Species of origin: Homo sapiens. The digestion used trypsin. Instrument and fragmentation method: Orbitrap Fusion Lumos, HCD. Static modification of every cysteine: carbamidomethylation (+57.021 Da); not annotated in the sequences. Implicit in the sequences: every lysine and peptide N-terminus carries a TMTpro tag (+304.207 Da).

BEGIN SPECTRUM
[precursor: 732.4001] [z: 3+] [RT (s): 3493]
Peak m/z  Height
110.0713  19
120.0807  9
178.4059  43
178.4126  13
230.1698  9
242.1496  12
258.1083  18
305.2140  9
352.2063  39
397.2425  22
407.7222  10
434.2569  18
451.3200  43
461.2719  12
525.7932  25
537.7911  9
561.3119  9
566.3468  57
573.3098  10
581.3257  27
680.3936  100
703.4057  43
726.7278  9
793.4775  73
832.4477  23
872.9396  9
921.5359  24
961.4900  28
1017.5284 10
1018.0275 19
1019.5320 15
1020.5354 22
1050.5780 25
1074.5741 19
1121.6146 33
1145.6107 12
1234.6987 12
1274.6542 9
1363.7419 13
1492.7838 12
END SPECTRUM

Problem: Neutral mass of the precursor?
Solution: In daltons, 2194.178, from (m/z − 1.00728) × 3.

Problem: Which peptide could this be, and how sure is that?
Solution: EFVIQEALEEHDK - high, 99%

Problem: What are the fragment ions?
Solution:
110.0713 → immonium H
120.0807 → immonium F
242.1496 → internal IQ
258.1083 → internal QE
305.2140 → cleaved tag
352.2063 → y3^2
407.7222 → y4-H2O^2
434.2569 → b1
451.3200 → y1
537.7911 → y6^2
566.3468 → y2
573.3098 → y7^2
581.3257 → b2
680.3936 → b3
703.4057 → y3
726.7278 → parent-NH3^3
793.4775 → b4
832.4477 → y4
872.9396 → b12^2
921.5359 → b5
961.4900 → y5
1050.5780 → b6
1074.5741 → y6
1121.6146 → b7
1145.6107 → y7
1234.6987 → b8
1274.6542 → y8
1363.7419 → b9
1492.7838 → b10